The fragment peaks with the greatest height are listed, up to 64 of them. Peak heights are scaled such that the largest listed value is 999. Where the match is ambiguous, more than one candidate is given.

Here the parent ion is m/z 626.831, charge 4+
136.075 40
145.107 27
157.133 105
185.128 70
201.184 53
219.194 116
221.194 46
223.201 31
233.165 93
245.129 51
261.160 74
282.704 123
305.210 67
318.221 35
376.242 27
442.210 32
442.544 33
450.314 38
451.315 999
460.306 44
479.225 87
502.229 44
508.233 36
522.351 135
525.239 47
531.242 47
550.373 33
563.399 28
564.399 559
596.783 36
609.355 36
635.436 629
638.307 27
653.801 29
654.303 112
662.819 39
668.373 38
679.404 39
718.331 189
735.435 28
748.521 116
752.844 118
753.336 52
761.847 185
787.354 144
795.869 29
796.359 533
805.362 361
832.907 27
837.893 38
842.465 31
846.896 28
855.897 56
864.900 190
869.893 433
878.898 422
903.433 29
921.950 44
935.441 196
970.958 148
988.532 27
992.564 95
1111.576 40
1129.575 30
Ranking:
1) (+304.21)-AQAFQ(+0.98)HGM(+15.99)DQSSFLALK(+304.21) (0.50)
2) (+304.21)-AQ(+0.98)AFQHGM(+15.99)DQSSFLALK(+304.21) (0.35)
The peaks do not settle the modification site.
Species: Phaeodactylum tricornutum
Interpreted peaks for the first candidate: y1 (451.315), y2 (564.399), y2 2+ (282.704), y3 (635.436), y3 2+ (318.221), y4 (748.521), b8 2+ (596.783), b9 2+ (654.303), b10 2+ (718.331), b11 2+ (761.847), b12 2+ (805.362), b13 2+ (878.898), b14 2+ (935.441), b15 2+ (970.958), b11-H2O 2+ (752.844), b11-NH3 2+ (753.336), b12-H2O 2+ (796.359), b13-H2O 2+ (869.893), internal LA-CO (157.133), internal LA (185.128), internal FL-CO (233.165), internal FL (261.160), whole tag (305.210)

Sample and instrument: Species: Phaeodactylum tricornutum. Conditions of this sample: material: cells. The peptides result from digestion with trypsin. Measured on LTQ Orbitrap Velos.